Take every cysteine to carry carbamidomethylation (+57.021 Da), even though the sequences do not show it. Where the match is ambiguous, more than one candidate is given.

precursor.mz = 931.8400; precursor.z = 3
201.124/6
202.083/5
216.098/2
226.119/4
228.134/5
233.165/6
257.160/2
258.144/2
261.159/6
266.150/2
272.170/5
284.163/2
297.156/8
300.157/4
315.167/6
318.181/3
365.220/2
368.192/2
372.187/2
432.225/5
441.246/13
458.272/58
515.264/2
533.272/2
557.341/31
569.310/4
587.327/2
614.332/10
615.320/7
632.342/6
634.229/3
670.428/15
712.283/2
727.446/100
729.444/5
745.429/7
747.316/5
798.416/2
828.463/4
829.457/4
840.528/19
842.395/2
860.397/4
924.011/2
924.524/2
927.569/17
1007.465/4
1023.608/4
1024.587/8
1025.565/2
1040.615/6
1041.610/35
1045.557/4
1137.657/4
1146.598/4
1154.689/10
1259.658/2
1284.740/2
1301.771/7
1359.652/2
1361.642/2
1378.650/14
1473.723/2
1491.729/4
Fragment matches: 201.124 is internal-TV; 202.083 is internal-NS; 216.098 is internal-NT; 228.134 is internal-LN; 233.165 is internal-LF-CO; 257.160 is y2-NH3+; 258.144 is internal-SIG; 261.159 is internal-LF; 266.150 is internal-VPS-H2O; 284.163 is internal-VPS; 297.156 is internal-NTV-H2O; 315.167 is internal-NTV; 318.181 is b3+; 372.187 is internal-NSIG; 432.225 is b4+; 441.246 is y4-NH3+; 458.272 is y4+; 515.264 is b5-H2O+; 533.272 is b5+; 557.341 is y5+; 614.332 is b6-H2O+; 615.320 is b6-NH3+; 632.342 is b6+; 670.428 is y6+; 727.446 is y7+; 745.429 is b7+; 828.463 is b8-H2O+; 840.528 is y8+; 927.569 is y9+; 1024.587 is y10-NH3+; 1041.610 is y10+; 1137.657 is y11-NH3+; 1154.689 is y11+; 1284.740 is y12-NH3+; 1301.771 is y12+; 1378.650 is b13+; 1473.723 is b14-H2O+; 1491.729 is b14+
Candidate: FGLNTVLTTDNSDLFINSIGIVPSVR as its M+1 isotope
Chance of being right: 0.90
Modified residues: none
Monoisotopic mass: 2791.4756 Da
Explained intensity: 84%
Protein match: Prenylcysteine oxidase 1 (PCYOX1, Q9UHG3)
Residues: 365-390
Taxon: Homo sapiens
Order taken from the database: F1-L3, T8-D13, P23-R26

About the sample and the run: The sample comes from Homo sapiens. Experimental condition: material: colon mucosa biopsy (sigmoid); clinical group: healthy control; method: nanoLC C18, Q Exactive Plus, positive DDA, label-free. Protease for the digest: trypsin. Fragmented by HCD.